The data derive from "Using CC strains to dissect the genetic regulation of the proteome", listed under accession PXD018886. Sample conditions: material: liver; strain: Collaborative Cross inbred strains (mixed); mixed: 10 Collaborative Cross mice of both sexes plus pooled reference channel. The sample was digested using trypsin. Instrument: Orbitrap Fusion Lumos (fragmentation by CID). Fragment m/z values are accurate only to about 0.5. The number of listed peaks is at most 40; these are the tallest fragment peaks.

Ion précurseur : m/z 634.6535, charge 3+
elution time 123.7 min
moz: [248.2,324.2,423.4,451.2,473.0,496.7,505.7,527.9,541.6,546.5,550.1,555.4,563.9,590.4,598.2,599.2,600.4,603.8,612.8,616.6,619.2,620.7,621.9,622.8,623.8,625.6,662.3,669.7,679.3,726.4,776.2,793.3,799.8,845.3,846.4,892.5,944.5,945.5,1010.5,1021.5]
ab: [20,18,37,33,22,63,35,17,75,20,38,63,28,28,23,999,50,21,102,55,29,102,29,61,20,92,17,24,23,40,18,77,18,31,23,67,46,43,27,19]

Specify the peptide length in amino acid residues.
Residue count: 14.

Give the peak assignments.
451.2: y(3) +FER
679.3: y(5) +DI
793.3: y(6) +N
892.5: y(7) +V
563.9: y(9) 2+ +SF
620.7: y(10) 2+ +N
1010.5: b(7)
505.7: b(7) 2+
669.7: b(10) 2+ +VND
726.4: b(11) 2+ +I
845.3: b(6)-H2O
496.7: b(7)-H2O 2+

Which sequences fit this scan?
1. (tmt)-MGIMNSFVNDIFER, probability 99%

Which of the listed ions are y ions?
y3, y5, y6, y7, y9 and y10.